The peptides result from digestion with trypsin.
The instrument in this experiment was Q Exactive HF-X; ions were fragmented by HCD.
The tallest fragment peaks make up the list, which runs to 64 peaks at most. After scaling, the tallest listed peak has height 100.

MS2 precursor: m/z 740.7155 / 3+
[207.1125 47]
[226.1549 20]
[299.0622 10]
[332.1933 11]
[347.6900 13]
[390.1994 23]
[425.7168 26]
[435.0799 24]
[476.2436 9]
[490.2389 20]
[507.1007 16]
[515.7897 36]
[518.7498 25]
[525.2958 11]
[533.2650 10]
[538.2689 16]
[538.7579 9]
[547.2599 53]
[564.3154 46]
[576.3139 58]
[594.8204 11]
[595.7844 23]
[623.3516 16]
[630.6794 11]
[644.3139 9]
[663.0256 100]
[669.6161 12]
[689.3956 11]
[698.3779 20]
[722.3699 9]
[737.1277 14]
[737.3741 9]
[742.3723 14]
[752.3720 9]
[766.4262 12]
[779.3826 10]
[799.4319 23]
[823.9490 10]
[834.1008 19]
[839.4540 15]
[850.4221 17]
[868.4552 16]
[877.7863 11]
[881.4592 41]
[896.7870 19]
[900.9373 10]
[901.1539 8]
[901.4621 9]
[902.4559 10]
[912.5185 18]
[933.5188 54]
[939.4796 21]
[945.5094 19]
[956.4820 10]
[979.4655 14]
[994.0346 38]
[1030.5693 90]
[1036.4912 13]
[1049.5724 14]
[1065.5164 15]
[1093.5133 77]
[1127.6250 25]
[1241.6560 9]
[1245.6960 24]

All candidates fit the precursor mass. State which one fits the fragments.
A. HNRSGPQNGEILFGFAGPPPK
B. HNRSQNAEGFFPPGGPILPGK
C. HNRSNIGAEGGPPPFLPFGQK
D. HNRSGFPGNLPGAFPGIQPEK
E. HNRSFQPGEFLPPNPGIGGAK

The answer is C.

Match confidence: secure
Fragment ions:
1030.5693: y9+
1093.5133: b11+
576.3139: y5+
933.5188: y8+
547.2599: b11++
564.3154: y10++
515.7897: y9++
425.7168: b8++
518.7498: b10++
1127.6250: y10+
595.7844: b12++
390.1994: b7++
490.2389: b9++
850.4221: b8+
1065.5164: a11+
979.4655: b9+
1036.4912: b10+
332.1933: y3+
689.3956: y6+
779.3826: b7+
722.3699: b6+
1241.6560: y12+
644.3139: b13++